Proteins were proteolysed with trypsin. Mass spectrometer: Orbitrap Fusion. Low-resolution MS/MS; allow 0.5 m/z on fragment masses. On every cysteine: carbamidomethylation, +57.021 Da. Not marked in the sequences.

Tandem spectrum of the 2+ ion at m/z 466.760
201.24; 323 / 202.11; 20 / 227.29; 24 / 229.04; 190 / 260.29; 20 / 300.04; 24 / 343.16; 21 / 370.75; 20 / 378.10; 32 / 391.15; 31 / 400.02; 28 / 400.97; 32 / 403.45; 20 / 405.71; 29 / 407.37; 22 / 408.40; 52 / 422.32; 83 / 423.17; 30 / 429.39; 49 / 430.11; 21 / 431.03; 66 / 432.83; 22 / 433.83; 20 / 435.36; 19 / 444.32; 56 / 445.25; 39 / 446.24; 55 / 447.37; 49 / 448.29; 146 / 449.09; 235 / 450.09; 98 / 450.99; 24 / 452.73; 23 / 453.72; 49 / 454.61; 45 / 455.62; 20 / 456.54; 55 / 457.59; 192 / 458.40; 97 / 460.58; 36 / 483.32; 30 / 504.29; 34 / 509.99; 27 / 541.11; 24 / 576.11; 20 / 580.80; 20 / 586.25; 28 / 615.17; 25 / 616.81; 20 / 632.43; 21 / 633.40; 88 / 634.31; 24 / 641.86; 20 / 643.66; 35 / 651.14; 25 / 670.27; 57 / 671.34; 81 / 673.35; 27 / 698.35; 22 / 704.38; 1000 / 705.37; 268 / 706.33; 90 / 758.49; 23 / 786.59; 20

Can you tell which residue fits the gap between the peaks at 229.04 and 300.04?
Gap 71.00: alanine (A), residue mass 71.04.

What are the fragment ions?
260.29	y2
391.15	y3
504.29	y4
633.40	y5
704.38	y6
229.04	b2
300.04	b3
673.35	b6
201.24	a2
457.59	precursor-H2O 2+
634.31	y5 iso1
705.37	y6 iso1

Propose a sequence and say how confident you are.
DIAEIMLK
Confidence: firm

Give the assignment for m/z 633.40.
m/z 633.40 is identified as y5, representing the last 5 residues (EIMLK), charge 1+.

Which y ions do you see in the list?
y2, y3, y4, y5 and y6.

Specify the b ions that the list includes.
b2, b3 and b6.